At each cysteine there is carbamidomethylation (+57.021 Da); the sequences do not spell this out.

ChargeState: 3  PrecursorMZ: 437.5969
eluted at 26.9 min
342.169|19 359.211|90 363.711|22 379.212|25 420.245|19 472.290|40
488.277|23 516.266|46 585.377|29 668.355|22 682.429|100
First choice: LQHHIPLIPSR (confidence 0.99)
PTMs: none
Matched intensity: 90%
Specificity: one end was not made by the enzyme
Order taken from the database: L1-H3, P9-R11
Peak assignments: 359.211 y3, 363.711 b6^2+, 379.212 b3, 420.245 b7^2+, 472.290 y4, 488.277 a4, 516.266 b4, 585.377 y5, 682.429 y6

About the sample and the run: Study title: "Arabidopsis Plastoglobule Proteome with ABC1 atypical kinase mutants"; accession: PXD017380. Taxonomy: Arabidopsis thaliana. Recorded for this sample: strain: Col-0; time: 2.5 weeks growth; medium: soil, 16 hour photoperiod. Protein digestion was performed with trypsin. What were the spectra measured on? Q Exactive.